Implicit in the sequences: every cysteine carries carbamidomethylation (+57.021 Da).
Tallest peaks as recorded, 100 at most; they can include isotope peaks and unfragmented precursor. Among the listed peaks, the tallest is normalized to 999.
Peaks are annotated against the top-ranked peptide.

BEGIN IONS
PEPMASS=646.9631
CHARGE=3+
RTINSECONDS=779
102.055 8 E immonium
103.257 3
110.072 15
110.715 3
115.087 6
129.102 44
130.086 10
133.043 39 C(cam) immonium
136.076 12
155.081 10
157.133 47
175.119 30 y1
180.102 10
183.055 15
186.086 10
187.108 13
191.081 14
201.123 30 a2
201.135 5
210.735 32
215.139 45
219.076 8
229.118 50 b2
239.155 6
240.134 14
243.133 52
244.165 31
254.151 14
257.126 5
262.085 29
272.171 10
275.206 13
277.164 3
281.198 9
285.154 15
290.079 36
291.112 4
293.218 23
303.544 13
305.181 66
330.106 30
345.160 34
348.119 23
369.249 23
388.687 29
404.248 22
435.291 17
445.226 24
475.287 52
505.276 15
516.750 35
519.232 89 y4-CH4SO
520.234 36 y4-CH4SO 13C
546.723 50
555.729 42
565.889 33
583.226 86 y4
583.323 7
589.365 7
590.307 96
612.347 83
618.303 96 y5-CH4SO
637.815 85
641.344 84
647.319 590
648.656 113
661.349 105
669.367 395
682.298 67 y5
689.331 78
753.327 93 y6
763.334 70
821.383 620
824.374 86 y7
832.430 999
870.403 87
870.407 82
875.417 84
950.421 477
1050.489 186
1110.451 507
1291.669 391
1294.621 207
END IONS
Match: VELGPKDM(ox)DNAAVM(ox)TCR - highly likely
Mass error: +1.5 ppm
Backbone bonds with an ion: 6 of 16
Source protein: proline--tRNA ligase (CHLRE_10g429100v5, A0A2K3D9Q8)
Protein positions: 409-425
Organism: Chlamydomonas reinhardtii
Residues the ladder does not order: V1-E2, L3-N10, M14-C16
Further peaks fit a co-eluting peptide: ALCECADAVSAK (2+), giving 305.181 = y3; 345.160 = b3; 404.248 = y4; 475.287 = y5; 661.349 = y7; 821.383 = y8; 950.421 = y9; 1110.451 = y10

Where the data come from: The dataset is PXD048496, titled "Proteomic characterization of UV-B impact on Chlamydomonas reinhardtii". Source species: Chlamydomonas reinhardtii. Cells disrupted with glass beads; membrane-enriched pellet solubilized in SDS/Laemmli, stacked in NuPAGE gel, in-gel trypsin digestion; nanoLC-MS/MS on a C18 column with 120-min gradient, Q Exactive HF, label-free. Recorded for this sample: material: cells, membrane-enriched pellet; treatment: control (UV-B blocked); time: 16 h; medium: High Salt Medium. Enzyme: trypsin. Mass spectrometer: Q Exactive HF.